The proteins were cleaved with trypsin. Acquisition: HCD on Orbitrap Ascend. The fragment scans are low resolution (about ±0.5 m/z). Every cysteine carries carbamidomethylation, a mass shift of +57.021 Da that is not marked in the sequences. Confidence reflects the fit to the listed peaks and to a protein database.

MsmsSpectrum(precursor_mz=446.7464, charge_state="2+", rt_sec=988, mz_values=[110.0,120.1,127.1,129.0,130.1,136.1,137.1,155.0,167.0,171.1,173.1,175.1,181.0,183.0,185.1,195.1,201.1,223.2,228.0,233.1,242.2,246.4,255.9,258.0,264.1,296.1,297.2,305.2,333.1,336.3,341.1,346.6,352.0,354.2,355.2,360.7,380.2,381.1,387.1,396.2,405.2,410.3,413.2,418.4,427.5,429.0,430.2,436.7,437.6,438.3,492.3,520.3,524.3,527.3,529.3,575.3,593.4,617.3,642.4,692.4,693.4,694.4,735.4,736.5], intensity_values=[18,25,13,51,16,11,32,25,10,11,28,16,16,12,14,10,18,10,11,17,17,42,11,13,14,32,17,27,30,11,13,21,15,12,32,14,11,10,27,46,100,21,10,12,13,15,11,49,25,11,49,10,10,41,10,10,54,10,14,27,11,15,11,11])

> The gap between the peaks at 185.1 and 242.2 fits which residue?
The step is 57.1; glycine (G) has residue mass 57.0 and matches it.

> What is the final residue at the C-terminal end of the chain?
Arginine [R].

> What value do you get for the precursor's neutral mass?
Evaluating 2 × (m/z − 1.00728) gives 891.478 Da.

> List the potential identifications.
EAVTHIGR(+10.01) [0.99]

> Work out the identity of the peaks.
185.1	y_1 +R(+10.01)
242.2	y_2 +G
355.2	y_3 +I
492.3	y_4 +H
593.4	y_5 +T
692.4	y_6 +V
201.1	b_2 +EA
575.3	y_5-H2O
183.0	b_2-H2O
520.3	b_5-H2O
173.1	a_2
110.0	immonium H
693.4	y_6 M+1

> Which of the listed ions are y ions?
y1, y2, y3, y4, y5 and y6.

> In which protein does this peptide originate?
Eukaryotic translation initiation factor 4E (EIF4E, P06730), residues 174 to 181.

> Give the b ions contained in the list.
b2.

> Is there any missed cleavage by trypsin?
Zero missed sites.